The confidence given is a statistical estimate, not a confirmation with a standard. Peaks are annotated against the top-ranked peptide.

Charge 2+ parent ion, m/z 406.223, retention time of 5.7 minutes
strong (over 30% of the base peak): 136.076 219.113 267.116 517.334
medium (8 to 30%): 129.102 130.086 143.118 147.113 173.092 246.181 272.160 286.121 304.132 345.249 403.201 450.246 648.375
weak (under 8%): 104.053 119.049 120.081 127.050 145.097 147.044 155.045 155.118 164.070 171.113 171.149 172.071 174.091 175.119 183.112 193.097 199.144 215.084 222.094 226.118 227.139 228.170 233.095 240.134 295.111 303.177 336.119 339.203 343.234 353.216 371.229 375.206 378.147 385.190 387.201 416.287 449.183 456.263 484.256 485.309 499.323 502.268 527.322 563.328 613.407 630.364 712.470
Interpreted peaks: [(147.113, "y1 +K"), (246.181, "y2 +V"), (345.249, "y3 +V"), (416.287, "y4 +A"), (517.334, "y5 +T"), (648.375, "y6 +M"), (295.111, "b2 +YM"), (129.102, "y1-H2O"), (130.086, "y1-NH3"), (228.170, "y2-H2O"), (499.323, "y5-H2O"), (630.364, "y6-H2O"), (378.147, "b3-H2O"), (449.183, "b4-H2O"), (267.116, "a2"), (143.118, "internal AV-CO"), (145.097, "internal TA-CO"), (171.113, "internal AV"), (171.149, "internal VV-CO"), (173.092, "internal TA"), (199.144, "internal VV"), (215.084, "internal MT-H2O"), (233.095, "internal MT"), (272.160, "internal TAV"), (286.121, "internal MTA-H2O"), (304.132, "internal MTA"), (371.229, "internal TAVV"), (403.201, "internal MTAV"), (104.053, "M immonium"), (136.076, "Y immonium")]
Peptide: YMTAVVK
ID confidence: 0.99
Competing matches: none
Calculated monoisotopic mass: 810.4310 Da | Bond coverage: 6 of 6 | Neutral mass: 810.431 Da | Order taken from the database: none

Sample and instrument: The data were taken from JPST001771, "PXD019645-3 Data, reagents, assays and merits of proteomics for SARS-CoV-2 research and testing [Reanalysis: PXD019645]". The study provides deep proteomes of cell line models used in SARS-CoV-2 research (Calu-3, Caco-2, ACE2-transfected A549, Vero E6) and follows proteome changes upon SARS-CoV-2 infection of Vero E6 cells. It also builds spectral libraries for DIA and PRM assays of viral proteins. Recorded for this sample: material: cells. The protease used was trypsin. What were the spectra measured on? Orbitrap Fusion Lumos.